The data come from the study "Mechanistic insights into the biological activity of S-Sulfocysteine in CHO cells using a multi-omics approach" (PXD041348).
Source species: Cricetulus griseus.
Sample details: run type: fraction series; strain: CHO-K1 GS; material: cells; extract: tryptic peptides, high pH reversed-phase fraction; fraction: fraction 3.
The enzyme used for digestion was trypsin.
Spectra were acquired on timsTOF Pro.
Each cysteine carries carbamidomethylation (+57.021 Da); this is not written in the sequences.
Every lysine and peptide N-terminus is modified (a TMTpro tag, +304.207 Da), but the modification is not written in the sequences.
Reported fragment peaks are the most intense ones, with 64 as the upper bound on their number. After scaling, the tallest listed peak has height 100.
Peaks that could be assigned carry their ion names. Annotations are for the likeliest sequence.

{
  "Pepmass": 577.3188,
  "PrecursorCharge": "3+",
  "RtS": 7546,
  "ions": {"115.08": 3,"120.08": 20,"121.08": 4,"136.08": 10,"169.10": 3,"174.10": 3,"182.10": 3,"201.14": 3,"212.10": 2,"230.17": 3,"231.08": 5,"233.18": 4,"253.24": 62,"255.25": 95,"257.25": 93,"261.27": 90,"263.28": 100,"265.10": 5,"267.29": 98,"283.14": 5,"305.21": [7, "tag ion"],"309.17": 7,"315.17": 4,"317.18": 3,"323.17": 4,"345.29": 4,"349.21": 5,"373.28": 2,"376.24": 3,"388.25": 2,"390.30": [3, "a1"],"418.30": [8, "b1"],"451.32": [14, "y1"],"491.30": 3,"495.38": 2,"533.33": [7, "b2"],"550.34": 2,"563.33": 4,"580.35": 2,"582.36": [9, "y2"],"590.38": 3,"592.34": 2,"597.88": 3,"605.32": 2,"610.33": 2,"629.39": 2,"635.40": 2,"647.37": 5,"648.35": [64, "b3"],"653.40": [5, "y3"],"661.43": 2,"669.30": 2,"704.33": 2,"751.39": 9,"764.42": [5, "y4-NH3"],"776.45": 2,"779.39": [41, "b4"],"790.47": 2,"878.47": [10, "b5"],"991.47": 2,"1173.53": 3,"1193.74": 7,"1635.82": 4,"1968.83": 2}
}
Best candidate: IDDMVAQAMK
Confidence: confident, 99%
Other possibilities: nothing close
PTMs: only the fixed ones; Calculated monoisotopic mass: 1728.9400 Da; Mass error: -3.1 ppm; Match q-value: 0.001; Observed mass: 1728.935 Da; Peptide ends: one end was not made by the enzyme; Order taken from the database: A6-Q7